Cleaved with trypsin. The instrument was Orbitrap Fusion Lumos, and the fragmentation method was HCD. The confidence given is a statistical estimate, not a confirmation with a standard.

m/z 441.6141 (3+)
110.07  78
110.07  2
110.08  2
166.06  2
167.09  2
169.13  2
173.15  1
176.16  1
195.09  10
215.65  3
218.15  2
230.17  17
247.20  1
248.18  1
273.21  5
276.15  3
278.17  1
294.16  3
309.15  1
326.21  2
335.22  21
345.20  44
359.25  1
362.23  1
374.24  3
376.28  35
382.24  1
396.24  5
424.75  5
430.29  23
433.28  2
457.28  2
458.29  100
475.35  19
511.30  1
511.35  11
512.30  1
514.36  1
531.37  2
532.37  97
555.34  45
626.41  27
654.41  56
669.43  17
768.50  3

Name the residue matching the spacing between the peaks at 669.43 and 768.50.
The gap equals 99.07 and corresponds to valine (V), which has a residue mass of 99.07.

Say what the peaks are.
110.07 = immonium H, 167.09 = int(HG-CO), 195.09 = int(HG), 230.17 = tag ion, 294.16 = int(VHG), 335.22 = y4 2+, 345.20 = b1, 359.25 = y1-NH3, 376.28 = y1, 396.24 = b5 2+, 424.75 = b6 2+, 430.29 = a2, 433.28 = y6 2+, 458.29 = b2, 475.35 = y2, 514.36 = y3-H2O, 532.37 = y3, 555.34 = b3, 626.41 = a4, 654.41 = b4, 669.43 = y4, 768.50 = y5

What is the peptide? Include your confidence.
(+229.16)-DIPVHGVK(+229.16)
Confidence: almost certain, 99%